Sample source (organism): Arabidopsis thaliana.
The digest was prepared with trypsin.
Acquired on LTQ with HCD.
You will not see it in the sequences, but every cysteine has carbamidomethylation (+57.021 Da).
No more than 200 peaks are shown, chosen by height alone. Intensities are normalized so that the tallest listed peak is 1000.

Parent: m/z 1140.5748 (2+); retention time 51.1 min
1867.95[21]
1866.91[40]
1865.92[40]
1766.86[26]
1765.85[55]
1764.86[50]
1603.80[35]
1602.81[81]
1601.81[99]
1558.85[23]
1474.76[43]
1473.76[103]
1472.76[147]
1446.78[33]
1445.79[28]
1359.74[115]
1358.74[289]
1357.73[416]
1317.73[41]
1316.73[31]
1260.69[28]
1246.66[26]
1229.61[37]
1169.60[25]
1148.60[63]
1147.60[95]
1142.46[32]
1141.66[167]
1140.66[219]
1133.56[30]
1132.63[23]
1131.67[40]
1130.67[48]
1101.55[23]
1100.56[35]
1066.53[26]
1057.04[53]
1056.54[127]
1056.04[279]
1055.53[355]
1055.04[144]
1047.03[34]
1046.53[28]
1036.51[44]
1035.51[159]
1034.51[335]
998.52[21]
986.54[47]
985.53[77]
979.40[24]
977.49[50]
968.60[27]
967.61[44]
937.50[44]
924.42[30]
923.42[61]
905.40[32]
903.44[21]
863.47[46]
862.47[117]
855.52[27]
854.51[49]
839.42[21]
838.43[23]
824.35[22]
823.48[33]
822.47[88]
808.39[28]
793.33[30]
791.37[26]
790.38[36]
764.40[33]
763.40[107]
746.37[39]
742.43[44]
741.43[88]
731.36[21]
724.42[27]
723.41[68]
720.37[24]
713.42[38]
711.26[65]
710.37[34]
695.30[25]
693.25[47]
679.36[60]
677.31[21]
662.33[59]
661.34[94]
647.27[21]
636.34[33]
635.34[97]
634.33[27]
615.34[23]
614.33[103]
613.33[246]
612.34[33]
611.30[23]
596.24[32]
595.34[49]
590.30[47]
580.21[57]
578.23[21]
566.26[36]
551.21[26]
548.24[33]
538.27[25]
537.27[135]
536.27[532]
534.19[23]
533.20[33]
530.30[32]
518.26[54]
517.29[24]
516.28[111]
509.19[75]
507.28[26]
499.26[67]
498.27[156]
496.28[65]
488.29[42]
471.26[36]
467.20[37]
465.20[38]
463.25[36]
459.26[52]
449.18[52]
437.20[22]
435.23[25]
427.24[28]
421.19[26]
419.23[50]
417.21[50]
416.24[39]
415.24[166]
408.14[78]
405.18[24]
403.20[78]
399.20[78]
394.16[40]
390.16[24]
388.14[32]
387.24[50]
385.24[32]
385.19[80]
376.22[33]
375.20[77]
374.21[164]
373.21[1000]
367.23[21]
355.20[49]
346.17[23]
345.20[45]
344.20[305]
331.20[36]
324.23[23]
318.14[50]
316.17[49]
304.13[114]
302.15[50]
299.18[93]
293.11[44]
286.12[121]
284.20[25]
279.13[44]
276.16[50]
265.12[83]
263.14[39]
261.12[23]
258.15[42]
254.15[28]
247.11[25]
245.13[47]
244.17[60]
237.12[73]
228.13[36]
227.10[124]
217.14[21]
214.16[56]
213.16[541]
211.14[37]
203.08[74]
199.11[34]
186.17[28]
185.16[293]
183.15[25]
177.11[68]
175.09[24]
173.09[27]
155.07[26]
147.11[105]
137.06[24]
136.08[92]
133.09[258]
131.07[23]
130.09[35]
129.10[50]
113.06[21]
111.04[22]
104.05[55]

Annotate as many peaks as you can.
147.11: y1 | 276.16: y2 | 373.21: y3 | 536.27: y4 | 635.34: y5 | 763.40: y6 | 862.47: y7 | 977.49: y8 | 1034.51: y9 | 1147.60: y10 | 1260.69: y11 | 1357.73: y12 | 1472.76: y13 | 1601.81: y14 | 1764.86: y15 | 1865.92: y16 | 213.16: b2 | 344.20: b3 | 415.24: b4 | 516.28: b5 | 808.39: b7 | 923.42: b8 | 1133.56: b10 | 129.10: y1-H2O | 130.09: y1-NH3 | 258.15: y2-H2O | 355.20: y3-H2O | 518.26: y4-H2O | 746.37: y6-NH3 | 498.27: b5-H2O | 661.34: b6-H2O | 790.38: b7-H2O | 905.40: b8-H2O | 185.16: a2 | 387.24: a4 | 488.29: a5 | 173.09: int AT | 183.15: int PL-CO | 199.11: int PE-CO | 203.08: int MA | 211.14: int PL | 217.14: int IM-CO | 227.10: int PE | 228.13: int VQ | 237.12: int TY-CO | 245.13: int IM | 247.11: int TY-H2O | 261.12: int YP | 263.14: int VY | 265.12: int TY | 284.20: int LLG | 286.12: int MAT-H2O | 293.11: int YE | 304.13: int MAT | 316.17: int IMA | 324.23: int PLL | 390.16: int YPE | 394.16: int TYE | 417.21: int IMAT | 465.20: int ATYE | 467.20: int MATY | 496.28: int PLLGD | 509.19: int TYED | 104.05: imm M | 136.08: imm Y | 186.17: a2 isotope | 214.16: b2 isotope | 345.20: b3 isotope | 374.21: y3 isotope | 416.24: b4 isotope | 517.29: b5 isotope | 537.27: y4 isotope | 636.34: y5 isotope | 764.40: y6 isotope | 863.47: y7 isotope | 924.42: b8 isotope | 1035.51: y9 isotope | 1036.51: y9 2nd isotope | 1148.60: y10 isotope | 1358.74: y12 isotope | 1359.74: y12 2nd isotope | 1473.76: y13 isotope | 1474.76: y13 2nd isotope | 1602.81: y14 isotope | 1765.85: y15 isotope | 1766.86: y15 2nd isotope

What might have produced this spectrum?
VIMATYEDPLLGDVQVYPEK (confidence 0.99)

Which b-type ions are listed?
b2, b3, b4, b5, b7, b8 and b10.